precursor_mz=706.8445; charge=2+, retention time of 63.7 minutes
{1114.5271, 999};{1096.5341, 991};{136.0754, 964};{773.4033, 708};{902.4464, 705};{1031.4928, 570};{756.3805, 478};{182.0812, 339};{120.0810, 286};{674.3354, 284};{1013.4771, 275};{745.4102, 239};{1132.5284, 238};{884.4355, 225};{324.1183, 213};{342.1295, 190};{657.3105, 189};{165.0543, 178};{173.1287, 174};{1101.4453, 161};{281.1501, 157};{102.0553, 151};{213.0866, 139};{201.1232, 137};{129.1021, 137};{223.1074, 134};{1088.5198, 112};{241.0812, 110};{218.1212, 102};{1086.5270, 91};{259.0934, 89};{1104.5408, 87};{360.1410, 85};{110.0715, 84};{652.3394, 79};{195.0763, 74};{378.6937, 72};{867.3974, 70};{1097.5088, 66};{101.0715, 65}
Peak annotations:
  182.0812 y1+ +Y
  281.1501 y2+ +V
  674.3354 b5+
  773.4033 b6+ +V
  902.4464 b7+ +E
  1031.4928 b8+ +E
  1132.5284 b9+ +T
  657.3105 b5-NH3+
  756.3805 b6-NH3+
  378.6937 b6-NH3++
  884.4355 b7-H2O+
  1013.4771 b8-H2O+
  1114.5271 b9-H2O+
  101.0715 a1+
  745.4102 a6+
  1104.5408 a9+
  173.1287 int. TV-CO
  201.1232 int. TV
  241.0812 int. EE-H2O
  259.0934 int. EE
  342.1295 int. EET-H2O
  360.1410 int. EET
  102.0553 imm. E
  120.0810 imm. F
  136.0754 imm. Y
Peptide: QQRNFVEETVY - firm, 99%
Calculated mass: 1411.6732 Da
Mass error: +0.9 ppm
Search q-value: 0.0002
Protein match: Vacuolar protein sorting-associated protein 41 homolog (VPS41, P49754)
Position in protein: 648-658
Taxon: Homo sapiens

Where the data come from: Taxon: Homo sapiens. Sample details: extract: MHC class I immunoprecipitated peptides. These are peptides measured without any protease digest. Tandem mass spectra were obtained on orbitrap.